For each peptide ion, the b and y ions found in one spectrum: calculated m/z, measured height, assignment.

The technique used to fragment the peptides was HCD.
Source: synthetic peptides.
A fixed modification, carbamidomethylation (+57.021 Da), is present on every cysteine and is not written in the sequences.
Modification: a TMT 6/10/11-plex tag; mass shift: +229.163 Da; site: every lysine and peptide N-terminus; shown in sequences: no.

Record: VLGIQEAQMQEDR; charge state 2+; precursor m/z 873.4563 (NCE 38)
m/z = 175.119; abundance = 74; label = y1 / m/z = 290.146; abundance = 26; label = y2 / m/z = 329.239; abundance = 100; label = b1 / m/z = 419.188; abundance = 5; label = y3 / m/z = 439.195; abundance = 2; label = y7++
m/z = 442.323; abundance = 41; label = b2 / m/z = 499.344; abundance = 49; label = b3 / m/z = 547.247; abundance = 7; label = y4 / m/z = 612.428; abundance = 35; label = b4 / m/z = 678.288; abundance = 11; label = y5
m/z = 740.487; abundance = 22; label = b5 / m/z = 806.346; abundance = 5; label = y6 / m/z = 869.529; abundance = 23; label = b6 / m/z = 877.383; abundance = 25; label = y7 / m/z = 940.567; abundance = 17; label = b7
m/z = 1006.426; abundance = 12; label = y8 / m/z = 1068.625; abundance = 13; label = b8 / m/z = 1134.484; abundance = 13; label = y9 / m/z = 1199.666; abundance = 3; label = b9 / m/z = 1247.568; abundance = 4; label = y10
m/z = 1304.590; abundance = 22; label = y11 / m/z = 1417.674; abundance = 24; label = y12 / m/z = 1571.794; abundance = 5; label = b12

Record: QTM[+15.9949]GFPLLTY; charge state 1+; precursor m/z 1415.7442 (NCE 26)
m/z = 358.229; abundance = 7; label = b1 / m/z = 459.276; abundance = 6; label = b2 / m/z = 663.333; abundance = 10; label = b4 / m/z = 753.418; abundance = 2; label = y6 / m/z = 810.402; abundance = 100; label = b5
m/z = 907.455; abundance = 3; label = b6 / m/z = 957.475; abundance = 1; label = y8 / m/z = 1020.539; abundance = 32; label = b7 / m/z = 1058.523; abundance = 4; label = y9 / m/z = 1133.623; abundance = 50; label = b8
m/z = 1234.670; abundance = 34; label = b9

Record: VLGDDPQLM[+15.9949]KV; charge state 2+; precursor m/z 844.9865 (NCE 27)
m/z = 329.239; abundance = 17; label = b1 / m/z = 614.371; abundance = 33; label = b4 / m/z = 729.398; abundance = 100; label = b5 / m/z = 786.447; abundance = 17; label = b10++ / m/z = 960.575; abundance = 67; label = y6
m/z = 1075.602; abundance = 17; label = y7

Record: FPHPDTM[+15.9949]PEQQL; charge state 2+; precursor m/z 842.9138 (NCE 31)
m/z = 132.102; abundance = 2; label = y1 / m/z = 260.160; abundance = 10; label = y2 / m/z = 377.239; abundance = 34; label = b1 / m/z = 388.219; abundance = 9; label = y3 / m/z = 462.742; abundance = 9; label = b6++
m/z = 474.291; abundance = 4; label = b2 / m/z = 536.260; abundance = 42; label = b7++ / m/z = 584.787; abundance = 4; label = b8++ / m/z = 611.350; abundance = 100; label = b3 / m/z = 614.314; abundance = 50; label = y5
m/z = 649.308; abundance = 48; label = b9++ / m/z = 708.403; abundance = 2; label = b4 / m/z = 713.337; abundance = 45; label = b10++ / m/z = 761.350; abundance = 2; label = y6 / m/z = 777.366; abundance = 27; label = b11++
m/z = 823.430; abundance = 24; label = b5 / m/z = 924.478; abundance = 16; label = b6 / m/z = 1071.513; abundance = 44; label = b7 / m/z = 1074.477; abundance = 7; label = y9 / m/z = 1297.608; abundance = 9; label = b9
m/z = 1308.589; abundance = 2; label = y11 / m/z = 1425.667; abundance = 5; label = b10

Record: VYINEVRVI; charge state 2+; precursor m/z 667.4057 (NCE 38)
m/z = 132.102; abundance = 4; label = y1 / m/z = 231.170; abundance = 16; label = y2 / m/z = 329.239; abundance = 71; label = b1 / m/z = 387.271; abundance = 10; label = y3 / m/z = 486.340; abundance = 100; label = y4
m/z = 492.302; abundance = 54; label = b2 / m/z = 552.324; abundance = 67; label = b7++ / m/z = 601.858; abundance = 11; label = b8++ / m/z = 605.386; abundance = 38; label = b3 / m/z = 615.382; abundance = 5; label = y5
m/z = 719.429; abundance = 42; label = b4 / m/z = 729.425; abundance = 19; label = y6 / m/z = 842.509; abundance = 15; label = y7 / m/z = 848.472; abundance = 82; label = b5 / m/z = 947.540; abundance = 16; label = b6
m/z = 1005.573; abundance = 57; label = y8

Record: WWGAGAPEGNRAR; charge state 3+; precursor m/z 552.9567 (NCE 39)
m/z = 175.119; abundance = 62; label = y1 / m/z = 201.632; abundance = 3; label = y3++ / m/z = 246.156; abundance = 19; label = y2 / m/z = 258.654; abundance = 2; label = y4++ / m/z = 287.164; abundance = 100; label = y5++
m/z = 351.686; abundance = 4; label = y6++ / m/z = 400.212; abundance = 99; label = y7++ / m/z = 402.257; abundance = 5; label = y3 / m/z = 416.250; abundance = 63; label = b1 / m/z = 435.731; abundance = 14; label = y8++
m/z = 464.241; abundance = 17; label = y9++ / m/z = 499.760; abundance = 13; label = y10++ / m/z = 516.300; abundance = 2; label = y4 / m/z = 528.271; abundance = 42; label = y11++ / m/z = 573.322; abundance = 23; label = y5
m/z = 602.329; abundance = 21; label = b2 / m/z = 621.310; abundance = 80; label = y12++ / m/z = 659.350; abundance = 57; label = b3 / m/z = 706.357; abundance = 12; label = b11++ / m/z = 730.387; abundance = 26; label = b4
m/z = 741.876; abundance = 14; label = b12++ / m/z = 787.409; abundance = 98; label = b5 / m/z = 799.417; abundance = 34; label = y7 / m/z = 858.446; abundance = 34; label = b6 / m/z = 870.454; abundance = 2; label = y8
m/z = 927.476; abundance = 6; label = y9 / m/z = 998.513; abundance = 3; label = y10 / m/z = 1055.534; abundance = 8; label = y11 / m/z = 1084.541; abundance = 4; label = b8 / m/z = 1241.613; abundance = 3; label = y12